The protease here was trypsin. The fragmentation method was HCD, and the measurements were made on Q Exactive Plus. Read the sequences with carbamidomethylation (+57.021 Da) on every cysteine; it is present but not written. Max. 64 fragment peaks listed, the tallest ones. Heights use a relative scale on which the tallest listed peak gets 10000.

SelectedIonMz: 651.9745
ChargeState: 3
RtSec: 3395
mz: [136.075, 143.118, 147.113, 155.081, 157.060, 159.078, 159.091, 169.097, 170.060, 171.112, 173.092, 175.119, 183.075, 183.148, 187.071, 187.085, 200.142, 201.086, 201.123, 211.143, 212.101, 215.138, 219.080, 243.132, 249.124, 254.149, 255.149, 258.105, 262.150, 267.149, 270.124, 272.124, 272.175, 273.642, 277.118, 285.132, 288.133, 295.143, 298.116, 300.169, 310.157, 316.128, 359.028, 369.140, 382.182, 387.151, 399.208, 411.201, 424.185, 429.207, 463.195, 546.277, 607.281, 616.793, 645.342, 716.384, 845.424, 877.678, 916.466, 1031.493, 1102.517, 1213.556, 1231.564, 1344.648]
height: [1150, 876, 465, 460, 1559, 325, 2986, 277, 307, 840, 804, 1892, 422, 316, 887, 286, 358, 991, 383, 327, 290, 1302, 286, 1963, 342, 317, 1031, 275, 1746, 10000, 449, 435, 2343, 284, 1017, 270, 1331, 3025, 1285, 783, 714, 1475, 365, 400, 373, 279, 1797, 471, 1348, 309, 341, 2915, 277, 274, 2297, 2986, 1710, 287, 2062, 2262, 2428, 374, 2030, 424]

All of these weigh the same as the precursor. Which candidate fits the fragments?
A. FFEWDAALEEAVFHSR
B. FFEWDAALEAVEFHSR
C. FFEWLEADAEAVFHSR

C, sequence FFEWLEADAEAVFHSR. Matched b and y ions by option: 11 for A, 9 for B and 15 for C.

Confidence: very high, 99%
Assignments: 143.118 internal-AV-CO, 159.078 internal-AD-CO, 159.091 immonium W, 171.112 internal-AV, 173.092 internal-EA-CO, 175.119 y1, 183.075 internal-EA-H2O, 187.071 internal-AD, 201.086 internal-EA, 215.138 internal-LE-CO, 243.132 internal-LE, 249.124 internal-FE-CO, 258.105 internal-ADA, 262.150 y2, 267.149 a2, 272.124 internal-AEA, 272.175 internal-WL-CO, 273.642 y4²⁺, 277.118 internal-FE, 285.132 internal-FH, 288.133 internal-EW-CO, 295.143 b2, 298.116 internal-EW-H2O, 300.169 internal-WL, 316.128 internal-EW, 382.182 y3-NH3, 387.151 internal-EADA, 399.208 y3, 424.185 b3, 463.195 internal-FEW, 546.277 y4, 607.281 y11-H2O²⁺, 645.342 y5, 716.384 y6, 845.424 y7, 916.466 y8, 1031.493 y9, 1102.517 y10, 1213.556 y11-H2O, 1231.564 y11, 1344.648 y12